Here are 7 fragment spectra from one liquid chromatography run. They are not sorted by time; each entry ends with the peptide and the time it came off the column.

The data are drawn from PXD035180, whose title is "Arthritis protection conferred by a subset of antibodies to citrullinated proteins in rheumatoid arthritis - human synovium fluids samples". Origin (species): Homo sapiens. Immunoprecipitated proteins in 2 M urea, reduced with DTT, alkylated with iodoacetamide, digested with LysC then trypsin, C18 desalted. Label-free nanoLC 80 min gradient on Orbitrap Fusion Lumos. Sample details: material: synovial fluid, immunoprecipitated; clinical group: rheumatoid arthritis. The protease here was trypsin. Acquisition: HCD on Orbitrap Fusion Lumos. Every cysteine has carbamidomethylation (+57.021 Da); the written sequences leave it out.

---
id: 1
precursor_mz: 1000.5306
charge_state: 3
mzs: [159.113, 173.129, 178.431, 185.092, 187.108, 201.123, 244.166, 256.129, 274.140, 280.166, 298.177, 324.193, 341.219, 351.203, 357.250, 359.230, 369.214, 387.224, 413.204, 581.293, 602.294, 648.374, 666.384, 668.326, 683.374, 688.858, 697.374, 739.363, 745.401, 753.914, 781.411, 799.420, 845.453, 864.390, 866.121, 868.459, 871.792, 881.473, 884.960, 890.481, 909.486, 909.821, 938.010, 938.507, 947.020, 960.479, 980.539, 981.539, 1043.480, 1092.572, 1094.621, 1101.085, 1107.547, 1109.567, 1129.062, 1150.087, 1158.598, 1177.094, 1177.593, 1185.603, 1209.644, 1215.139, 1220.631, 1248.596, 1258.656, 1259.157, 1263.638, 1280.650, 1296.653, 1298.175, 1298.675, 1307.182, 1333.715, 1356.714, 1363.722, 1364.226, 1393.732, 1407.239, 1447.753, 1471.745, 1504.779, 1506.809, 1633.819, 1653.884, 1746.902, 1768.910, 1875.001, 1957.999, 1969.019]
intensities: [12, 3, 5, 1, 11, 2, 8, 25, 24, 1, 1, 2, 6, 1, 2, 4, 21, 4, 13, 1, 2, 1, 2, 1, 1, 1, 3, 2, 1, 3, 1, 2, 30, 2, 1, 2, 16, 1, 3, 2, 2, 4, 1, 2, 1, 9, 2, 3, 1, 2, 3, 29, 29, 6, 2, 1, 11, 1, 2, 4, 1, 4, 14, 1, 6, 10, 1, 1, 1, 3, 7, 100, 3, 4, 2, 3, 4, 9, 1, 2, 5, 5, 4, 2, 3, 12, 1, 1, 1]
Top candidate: SVSLPSLDPASAKIEGNLIFDPNNYLPK, probability 0.99
Annotated peaks: 159.113 = a2, 173.129 = internal SL-CO, 185.092 = internal PS, 187.108 = b2, 201.123 = internal SL, 244.166 = y2, 256.129 = b3-H2O, 274.140 = b3, 280.166 = internal SLP-H2O, 298.177 = internal SLP, 341.219 = internal NLI, 357.250 = y3, 359.230 = a4, 369.214 = b4-H2O, 387.224 = b4, 413.204 = internal PSLD, 581.293 = internal PSLDPA, 602.294 = internal PNNYL, 666.384 = b7-H2O, 781.411 = b8-H2O, 799.420 = b8, 845.453 = y7, 881.473 = b18-H2O^2+, 890.481 = b18^2+, 909.486 = y25^3+, 909.821 = y25^3+ isotope, 938.010 = y16^2+, 938.507 = b19-NH3^2+, 947.020 = b19^2+, 960.479 = y8, 1092.572 = y20-NH3^2+, 1101.085 = y20^2+, 1107.547 = y9, 1150.087 = y21-NH3^2+, 1158.598 = y21^2+, 1215.139 = y22^2+, 1220.631 = y10, 1258.656 = y23^2+, 1259.157 = y23^2+ isotope, 1298.175 = y24-H2O^2+, 1298.675 = y24-NH3^2+, 1307.182 = y24^2+, 1333.715 = y11, 1363.722 = y25^2+, 1364.226 = y25^2+ isotope, 1407.239 = y26^2+, 1447.753 = y12, 1504.779 = y13, 1633.819 = y14, 1746.902 = y15, 1875.001 = y16
tR = 94.2 min

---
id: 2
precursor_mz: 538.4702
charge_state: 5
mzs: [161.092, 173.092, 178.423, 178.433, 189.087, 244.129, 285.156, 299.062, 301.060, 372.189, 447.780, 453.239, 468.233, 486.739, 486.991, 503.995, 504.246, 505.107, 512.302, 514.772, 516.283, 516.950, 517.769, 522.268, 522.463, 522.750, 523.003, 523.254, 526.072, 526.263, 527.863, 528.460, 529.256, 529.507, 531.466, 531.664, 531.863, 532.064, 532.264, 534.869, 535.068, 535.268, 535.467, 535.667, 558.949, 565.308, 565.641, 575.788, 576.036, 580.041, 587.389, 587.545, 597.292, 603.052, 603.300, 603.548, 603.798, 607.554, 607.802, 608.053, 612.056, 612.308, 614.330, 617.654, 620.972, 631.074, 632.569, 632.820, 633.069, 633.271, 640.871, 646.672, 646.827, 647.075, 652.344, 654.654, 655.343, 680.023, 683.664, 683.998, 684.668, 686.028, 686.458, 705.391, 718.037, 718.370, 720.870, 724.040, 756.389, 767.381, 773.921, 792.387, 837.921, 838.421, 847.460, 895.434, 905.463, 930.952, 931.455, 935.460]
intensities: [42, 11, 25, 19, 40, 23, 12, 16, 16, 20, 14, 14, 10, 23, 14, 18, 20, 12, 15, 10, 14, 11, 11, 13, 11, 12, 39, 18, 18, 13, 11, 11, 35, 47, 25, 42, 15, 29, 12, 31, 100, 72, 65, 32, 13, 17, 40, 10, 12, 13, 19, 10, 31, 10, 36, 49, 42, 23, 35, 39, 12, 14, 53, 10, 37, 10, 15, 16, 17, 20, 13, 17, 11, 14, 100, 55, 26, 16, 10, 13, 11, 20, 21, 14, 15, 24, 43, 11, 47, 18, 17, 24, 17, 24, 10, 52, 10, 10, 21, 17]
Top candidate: SGVQM(ox)NTNFFHESGLEAHVALKAGK, probability 0.99
Annotated peaks: 244.129 = b3, 285.156 = internal GVQ, 372.189 = b4, 447.780 = y9^2+, 512.302 = y10^2+, 516.283 = y15^3+, 534.869 = p-H2O^5+, 535.068 = p-NH3^5+, 535.268 = p-NH3^5+ isotope, 535.467 = p-NH3^5+ 2nd isotope, 535.667 = p-NH3^5+ 3rd isotope, 565.308 = y16^3+, 587.389 = y6, 614.330 = y17^3+, 633.271 = b6, 640.871 = y13^2+, 652.344 = y18^3+, 686.028 = y19^3+, 686.458 = y7, 705.391 = y14^2+, 724.040 = y20^3+, 773.921 = y15^2+, 847.460 = y16^2+
tR = 50.0 min

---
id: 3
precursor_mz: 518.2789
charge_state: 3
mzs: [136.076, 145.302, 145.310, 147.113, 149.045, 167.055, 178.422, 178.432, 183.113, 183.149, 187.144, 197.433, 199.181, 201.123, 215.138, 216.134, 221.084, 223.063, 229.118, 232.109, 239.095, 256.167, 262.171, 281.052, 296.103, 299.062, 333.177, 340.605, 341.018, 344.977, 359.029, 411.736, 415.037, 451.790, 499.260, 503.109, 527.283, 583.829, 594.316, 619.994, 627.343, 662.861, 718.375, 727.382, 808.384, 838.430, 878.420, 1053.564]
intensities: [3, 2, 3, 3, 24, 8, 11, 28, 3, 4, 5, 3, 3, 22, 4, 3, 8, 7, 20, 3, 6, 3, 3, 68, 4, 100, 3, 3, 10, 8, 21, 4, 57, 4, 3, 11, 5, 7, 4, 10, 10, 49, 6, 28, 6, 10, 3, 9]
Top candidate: VEASISKASSFLGEK, probability 0.99
Annotated peaks: 147.113 = y1, 201.123 = a2, 229.118 = b2, 333.177 = y3, 527.283 = y10^2+, 583.829 = y11^2+, 627.343 = y12^2+, 662.861 = y13^2+, 718.375 = y14-H2O^2+, 727.382 = y14^2+, 838.430 = y8, 1053.564 = y10
tR = 46.7 min

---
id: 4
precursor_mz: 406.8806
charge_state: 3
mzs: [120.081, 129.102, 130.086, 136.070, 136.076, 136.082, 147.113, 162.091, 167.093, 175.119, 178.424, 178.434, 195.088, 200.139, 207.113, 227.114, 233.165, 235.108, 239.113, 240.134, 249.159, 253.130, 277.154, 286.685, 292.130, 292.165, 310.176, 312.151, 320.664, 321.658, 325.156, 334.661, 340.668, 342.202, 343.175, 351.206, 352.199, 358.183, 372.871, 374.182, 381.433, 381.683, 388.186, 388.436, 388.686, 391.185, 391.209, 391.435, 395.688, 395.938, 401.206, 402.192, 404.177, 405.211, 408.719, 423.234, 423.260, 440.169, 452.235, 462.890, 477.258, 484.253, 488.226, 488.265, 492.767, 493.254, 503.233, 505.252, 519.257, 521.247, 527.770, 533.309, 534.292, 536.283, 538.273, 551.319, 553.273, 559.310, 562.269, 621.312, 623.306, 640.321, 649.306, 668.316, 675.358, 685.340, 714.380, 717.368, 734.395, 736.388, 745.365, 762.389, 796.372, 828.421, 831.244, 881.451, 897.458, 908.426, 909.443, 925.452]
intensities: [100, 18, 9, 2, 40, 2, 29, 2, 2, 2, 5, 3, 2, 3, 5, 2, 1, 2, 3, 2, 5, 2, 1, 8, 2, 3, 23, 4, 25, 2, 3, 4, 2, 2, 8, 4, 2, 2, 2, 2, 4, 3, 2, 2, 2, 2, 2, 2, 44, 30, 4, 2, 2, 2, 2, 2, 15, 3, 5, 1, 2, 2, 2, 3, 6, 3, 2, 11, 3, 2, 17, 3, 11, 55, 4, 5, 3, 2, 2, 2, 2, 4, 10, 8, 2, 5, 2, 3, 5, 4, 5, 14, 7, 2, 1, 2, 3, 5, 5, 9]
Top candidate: FSRNYQLYK, probability 0.99
Annotated peaks: 120.081 = imm. F, 129.102 = y1-H2O, 130.086 = y1-NH3, 136.076 = imm. Y, 147.113 = y1, 207.113 = a2, 235.108 = b2, 249.159 = internal LY-CO, 253.130 = b4^2+, 277.154 = internal LY, 292.130 = internal YQ, 292.165 = y2-H2O, 310.176 = y2, 334.661 = b5^2+, 358.183 = internal SRN, 374.182 = b3-NH3, 391.209 = b3, 401.206 = p-NH3^3+, 405.211 = internal YQL, 423.260 = y3, 477.258 = a4, 484.253 = y7-NH3^2+, 488.226 = b4-NH3, 492.767 = y7^2+, 505.252 = b4, 519.257 = internal NYQL, 521.247 = internal SRNY, 527.770 = y8-NH3^2+, 533.309 = y4-H2O, 534.292 = y4-NH3, 536.283 = y8^2+, 551.319 = y4, 640.321 = a5, 668.316 = b5, 714.380 = y5, 796.372 = b6, 828.421 = y6
tR = 29.5 min

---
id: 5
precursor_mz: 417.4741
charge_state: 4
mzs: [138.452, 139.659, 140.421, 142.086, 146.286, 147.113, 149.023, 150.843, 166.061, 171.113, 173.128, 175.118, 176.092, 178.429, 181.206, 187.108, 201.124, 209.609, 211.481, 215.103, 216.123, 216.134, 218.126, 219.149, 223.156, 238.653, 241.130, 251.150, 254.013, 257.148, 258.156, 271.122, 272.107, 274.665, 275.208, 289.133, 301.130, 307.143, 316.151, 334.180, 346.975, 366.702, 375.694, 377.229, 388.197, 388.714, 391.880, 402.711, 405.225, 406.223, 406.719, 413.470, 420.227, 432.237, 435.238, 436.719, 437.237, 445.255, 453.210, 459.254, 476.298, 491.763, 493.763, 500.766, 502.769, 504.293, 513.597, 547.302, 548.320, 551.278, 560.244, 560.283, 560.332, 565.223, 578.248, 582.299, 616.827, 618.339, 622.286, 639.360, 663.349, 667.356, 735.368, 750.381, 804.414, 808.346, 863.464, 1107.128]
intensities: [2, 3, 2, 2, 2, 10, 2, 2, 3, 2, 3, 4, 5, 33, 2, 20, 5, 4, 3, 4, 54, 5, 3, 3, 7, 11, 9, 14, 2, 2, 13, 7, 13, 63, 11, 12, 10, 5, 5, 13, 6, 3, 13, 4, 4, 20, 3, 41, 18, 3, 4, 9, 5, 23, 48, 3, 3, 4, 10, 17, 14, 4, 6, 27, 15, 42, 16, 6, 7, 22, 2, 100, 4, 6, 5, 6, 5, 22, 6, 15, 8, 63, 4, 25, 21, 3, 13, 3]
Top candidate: TRFVYHLSDLCKK, probability 0.99
Annotated peaks: 147.113 = y1, 173.128 = internal LS-CO, 201.124 = internal LS, 209.609 = y3-NH3^2+, 223.156 = internal HL-CO, 241.130 = b2-NH3, 251.150 = internal HL, 258.156 = b2, 274.665 = y4^2+, 275.208 = y2, 289.133 = internal CK, 301.130 = internal YH, 316.151 = internal LSD, 334.180 = b5^2+, 375.694 = y6^2+, 377.229 = a3, 388.197 = b3-NH3, 402.711 = b6^2+, 405.225 = b3, 432.237 = y7^2+, 435.238 = y3, 453.210 = internal HLSD, 459.254 = b7^2+, 476.298 = a4, 491.763 = y8-H2O^2+, 493.763 = b8-H2O^2+, 500.766 = y8^2+, 502.769 = b8^2+, 504.293 = b4, 548.320 = y4, 551.278 = b9-H2O^2+, 560.283 = b9^2+, 582.299 = y9^2+, 616.827 = b10^2+, 639.360 = a5, 663.349 = y5, 667.356 = b5, 750.381 = y6, 804.414 = b6, 863.464 = y7
tR = 36.5 min

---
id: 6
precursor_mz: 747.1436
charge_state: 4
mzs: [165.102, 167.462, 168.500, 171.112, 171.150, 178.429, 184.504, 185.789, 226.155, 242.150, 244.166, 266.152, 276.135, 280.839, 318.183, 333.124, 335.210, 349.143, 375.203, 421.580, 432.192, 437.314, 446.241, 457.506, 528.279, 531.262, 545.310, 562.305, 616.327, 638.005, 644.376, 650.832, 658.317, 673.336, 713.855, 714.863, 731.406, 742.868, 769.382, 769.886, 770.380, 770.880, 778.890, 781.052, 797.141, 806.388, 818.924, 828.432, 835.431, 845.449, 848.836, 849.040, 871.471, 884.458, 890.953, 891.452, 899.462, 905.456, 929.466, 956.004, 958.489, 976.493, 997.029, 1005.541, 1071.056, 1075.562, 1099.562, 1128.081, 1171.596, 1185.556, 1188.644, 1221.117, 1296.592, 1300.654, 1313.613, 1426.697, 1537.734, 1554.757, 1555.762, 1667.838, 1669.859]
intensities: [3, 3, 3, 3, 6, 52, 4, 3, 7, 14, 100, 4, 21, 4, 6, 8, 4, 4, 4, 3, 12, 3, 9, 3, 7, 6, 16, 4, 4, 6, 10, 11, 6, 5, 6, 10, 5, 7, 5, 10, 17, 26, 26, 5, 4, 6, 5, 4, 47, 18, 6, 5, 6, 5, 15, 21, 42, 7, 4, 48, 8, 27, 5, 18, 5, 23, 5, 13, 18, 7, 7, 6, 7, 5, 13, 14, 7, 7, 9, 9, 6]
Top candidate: GLFQVVSGGMVLQLQQGDQVWVEKDPK, probability 0.99
Annotated peaks: 171.112 = b2, 226.155 = y2-H2O, 242.150 = internal LQ, 244.166 = y2, 276.135 = internal FQ, 318.183 = b3, 333.124 = internal SGGM, 375.203 = internal FQV, 446.241 = b4, 528.279 = b5-NH3, 545.310 = b5, 616.327 = y5, 644.376 = b6, 650.832 = y11^2+, 714.863 = y12^2+, 731.406 = b7, 769.886 = y13-H2O^2+, 770.380 = y13-NH3^2+, 770.880 = y13-NH3^2+ isotope, 778.890 = y13^2+, 828.432 = b9-NH3, 835.431 = y14^2+, 845.449 = b9, 884.458 = y7-NH3, 890.953 = y15-NH3^2+, 891.452 = y15-NH3^2+ isotope, 899.462 = y15^2+, 956.004 = y16^2+, 958.489 = b10-H2O, 976.493 = b10, 997.029 = y17-NH3^2+, 1005.541 = y17^2+, 1071.056 = y18^2+, 1075.562 = b11, 1099.562 = y19^2+, 1128.081 = y20^2+, 1171.596 = y21^2+, 1188.644 = b12, 1221.117 = y22^2+, 1300.654 = y11, 1669.859 = y14
tR = 91.7 min

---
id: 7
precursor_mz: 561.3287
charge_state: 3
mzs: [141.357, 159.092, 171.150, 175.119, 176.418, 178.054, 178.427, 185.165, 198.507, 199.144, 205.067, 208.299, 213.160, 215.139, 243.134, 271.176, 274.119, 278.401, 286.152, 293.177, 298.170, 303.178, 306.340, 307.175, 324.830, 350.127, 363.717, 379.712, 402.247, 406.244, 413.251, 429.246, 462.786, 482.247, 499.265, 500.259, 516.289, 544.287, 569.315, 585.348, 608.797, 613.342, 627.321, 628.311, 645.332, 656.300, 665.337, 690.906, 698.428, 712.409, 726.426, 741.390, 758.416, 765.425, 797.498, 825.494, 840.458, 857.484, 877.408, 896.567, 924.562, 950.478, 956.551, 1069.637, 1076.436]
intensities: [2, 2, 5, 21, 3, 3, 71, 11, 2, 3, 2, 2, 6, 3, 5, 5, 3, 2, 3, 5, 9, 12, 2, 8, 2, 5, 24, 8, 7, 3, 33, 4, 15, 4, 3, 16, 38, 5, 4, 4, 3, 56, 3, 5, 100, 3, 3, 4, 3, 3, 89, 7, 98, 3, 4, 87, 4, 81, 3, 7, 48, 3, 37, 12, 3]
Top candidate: NRQTIIVVLENVQR, probability 0.99
Annotated peaks: 171.150 = internal VV-CO, 175.119 = y1, 185.165 = internal IV-CO, 199.144 = internal VV, 213.160 = internal IV, 215.139 = internal TI, 243.134 = internal LE, 286.152 = y2-NH3, 298.170 = b5-H2O^2+, 303.178 = y2, 307.175 = b5^2+, 363.717 = b6^2+, 379.712 = y6^2+, 402.247 = y3, 413.251 = b7^2+, 429.246 = y7^2+, 462.786 = b8^2+, 482.247 = b4-H2O, 499.265 = y4-NH3, 500.259 = b4, 516.289 = y4, 585.348 = a5, 613.342 = b5, 627.321 = y5-H2O, 628.311 = y5-NH3, 645.332 = y5, 698.428 = a6, 726.426 = b6, 741.390 = y6-NH3, 758.416 = y6, 797.498 = a7, 825.494 = b7, 840.458 = y7-NH3, 857.484 = y7, 896.567 = a8, 924.562 = b8, 956.551 = y8, 1069.637 = y9
tR = 59.3 min